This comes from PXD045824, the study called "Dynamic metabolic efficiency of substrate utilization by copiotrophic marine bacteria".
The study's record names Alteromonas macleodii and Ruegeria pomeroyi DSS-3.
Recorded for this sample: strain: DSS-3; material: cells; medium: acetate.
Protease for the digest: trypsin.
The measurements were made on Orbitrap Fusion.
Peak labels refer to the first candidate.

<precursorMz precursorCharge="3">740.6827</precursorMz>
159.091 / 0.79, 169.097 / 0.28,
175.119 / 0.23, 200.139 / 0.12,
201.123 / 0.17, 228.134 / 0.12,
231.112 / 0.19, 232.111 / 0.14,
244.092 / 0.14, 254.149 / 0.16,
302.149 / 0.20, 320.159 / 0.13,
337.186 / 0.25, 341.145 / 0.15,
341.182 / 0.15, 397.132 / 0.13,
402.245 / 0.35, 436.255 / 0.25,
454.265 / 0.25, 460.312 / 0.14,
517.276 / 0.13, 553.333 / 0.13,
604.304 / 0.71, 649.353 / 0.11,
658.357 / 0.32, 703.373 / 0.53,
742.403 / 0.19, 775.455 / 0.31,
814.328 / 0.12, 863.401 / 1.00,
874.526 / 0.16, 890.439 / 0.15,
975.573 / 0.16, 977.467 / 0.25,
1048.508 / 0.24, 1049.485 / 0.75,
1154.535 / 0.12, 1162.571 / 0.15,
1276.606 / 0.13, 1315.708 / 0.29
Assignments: 159.091 (W immonium), 175.119 (y1), 200.139 (int. LN-CO), 201.123 (int. TV), 228.134 (int. LN), 244.092 (b2), 402.245 (y3), 517.276 (y4), 604.304 (y5), 703.373 (y6), 814.328 (b8-NH3), 863.401 (y7), 1049.485 (y8), 1154.535 (b11-NH3), 1162.571 (y9), 1276.606 (y10)
Best hit: QDSTVENGLNLWC[Carbamidomethyl]VSDNLR
Confidence: 0.99
Theoretical neutral mass: 2219.0277 Da
Precursor mass error: -0.6 ppm
Cleavages seen: 10 of 18
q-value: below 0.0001
Protein match: Aspartate-semialdehyde dehydrogenase (asd, Q5LM52)
Protein's organism: Ruegeria pomeroyi
Measured neutral mass: 2219.026 Da